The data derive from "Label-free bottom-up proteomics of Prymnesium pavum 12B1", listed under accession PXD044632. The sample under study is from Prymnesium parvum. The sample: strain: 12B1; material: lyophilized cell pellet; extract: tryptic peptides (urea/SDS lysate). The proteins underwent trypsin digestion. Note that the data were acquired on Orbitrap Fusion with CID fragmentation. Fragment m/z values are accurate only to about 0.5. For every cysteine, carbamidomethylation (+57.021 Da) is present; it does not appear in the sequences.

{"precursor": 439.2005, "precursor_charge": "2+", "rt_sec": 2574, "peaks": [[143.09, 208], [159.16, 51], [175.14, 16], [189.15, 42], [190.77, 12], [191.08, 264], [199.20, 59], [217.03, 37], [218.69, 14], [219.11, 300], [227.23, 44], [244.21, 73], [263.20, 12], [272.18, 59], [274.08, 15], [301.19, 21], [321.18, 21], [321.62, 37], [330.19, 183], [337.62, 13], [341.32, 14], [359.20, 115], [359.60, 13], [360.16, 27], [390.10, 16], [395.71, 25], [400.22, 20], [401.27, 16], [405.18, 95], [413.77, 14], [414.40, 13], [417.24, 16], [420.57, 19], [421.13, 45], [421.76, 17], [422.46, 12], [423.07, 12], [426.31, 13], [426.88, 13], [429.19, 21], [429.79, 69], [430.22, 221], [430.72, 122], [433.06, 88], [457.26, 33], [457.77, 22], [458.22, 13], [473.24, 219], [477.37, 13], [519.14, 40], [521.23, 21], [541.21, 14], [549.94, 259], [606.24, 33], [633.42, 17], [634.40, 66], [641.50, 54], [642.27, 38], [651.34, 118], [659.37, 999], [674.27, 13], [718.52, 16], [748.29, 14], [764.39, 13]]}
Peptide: SMWNSPR - 99%
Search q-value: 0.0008
Protein: Uncharacterized protein (AB1Y20_011128, A0AB34IKY5)
Residues whose order the peaks leave open: P6-R7
Ion assignments: 272.18 y2 | 359.20 y3 | 473.24 y4 | 659.37 y5 | 330.19 y5(2+) | 395.71 y6(2+) | 219.11 b2 | 405.18 b3 | 519.14 b4 | 606.24 b5 | 191.08 a2 | 430.22 precursor-18(2+) | 159.16 immonium W